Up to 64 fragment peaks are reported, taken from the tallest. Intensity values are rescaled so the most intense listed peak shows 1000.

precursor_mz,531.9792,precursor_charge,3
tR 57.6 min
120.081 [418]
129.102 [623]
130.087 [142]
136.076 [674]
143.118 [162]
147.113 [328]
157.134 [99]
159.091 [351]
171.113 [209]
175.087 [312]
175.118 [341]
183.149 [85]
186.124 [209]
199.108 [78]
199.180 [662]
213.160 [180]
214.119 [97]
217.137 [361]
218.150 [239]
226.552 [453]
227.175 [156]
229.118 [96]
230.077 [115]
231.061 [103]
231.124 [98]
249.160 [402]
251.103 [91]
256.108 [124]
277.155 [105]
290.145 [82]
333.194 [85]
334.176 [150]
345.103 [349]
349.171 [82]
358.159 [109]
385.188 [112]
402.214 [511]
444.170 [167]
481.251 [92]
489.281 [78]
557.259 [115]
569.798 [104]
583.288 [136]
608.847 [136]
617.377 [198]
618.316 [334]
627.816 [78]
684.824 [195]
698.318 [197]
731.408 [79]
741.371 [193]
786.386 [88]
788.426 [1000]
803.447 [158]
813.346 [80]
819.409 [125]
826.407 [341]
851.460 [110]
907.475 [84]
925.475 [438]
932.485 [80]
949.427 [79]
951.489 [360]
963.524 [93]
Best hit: KHLLEGIWNSLKR, probability 90%
Precursor mass error: +0.4 ppm
Backbone bonds with an ion: 3 of 12
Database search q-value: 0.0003
Protein: Aldo/keto reductase (CBS1_02535, A0ABX5QQV1)
Residues: 96-108
Residues whose order the peaks leave open: K1-I7, N9-K12
Fragment ions:
120.081 [418] = ?
129.102 [623] = ?
130.087 [142] = ?
136.076 [674] = ?
143.118 [162] = ?
147.113 [328] = ?
157.134 [99] = ?
159.091 [351] = imm(W)
171.113 [209] = ?
175.087 [312] = ?
175.118 [341] = y1
183.149 [85] = ?
186.124 [209] = ?
199.108 [78] = ?
199.180 [662] = ?
213.160 [180] = ?
214.119 [97] = ?
217.137 [361] = ?
218.150 [239] = ?
226.552 [453] = ?
227.175 [156] = ?
229.118 [96] = ?
230.077 [115] = ?
231.061 [103] = ?
231.124 [98] = ?
249.160 [402] = ?
251.103 [91] = ?
256.108 [124] = ?
277.155 [105] = ?
290.145 [82] = ?
333.194 [85] = ?
334.176 [150] = ?
345.103 [349] = ?
349.171 [82] = ?
358.159 [109] = ?
385.188 [112] = ?
402.214 [511] = ?
444.170 [167] = ?
481.251 [92] = ?
489.281 [78] = b8(2+)
557.259 [115] = ?
569.798 [104] = ?
583.288 [136] = ?
608.847 [136] = ?
617.377 [198] = y5
618.316 [334] = ?
627.816 [78] = ?
684.824 [195] = ?
698.318 [197] = ?
731.408 [79] = ?
741.371 [193] = ?
786.386 [88] = ?
788.426 [1000] = ?
803.447 [158] = y6
813.346 [80] = ?
819.409 [125] = ?
826.407 [341] = ?
851.460 [110] = ?
907.475 [84] = ?
925.475 [438] = ?
932.485 [80] = ?
949.427 [79] = ?
951.489 [360] = ?
963.524 [93] = ?

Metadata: The sample material stems from Fervidobacterium changbaicum. Sample details: strain: CBS-1; genome: CP026721. Protein digestion was performed with trypsin. The experiment used Orbitrap Exploris 480 as its mass spectrometer.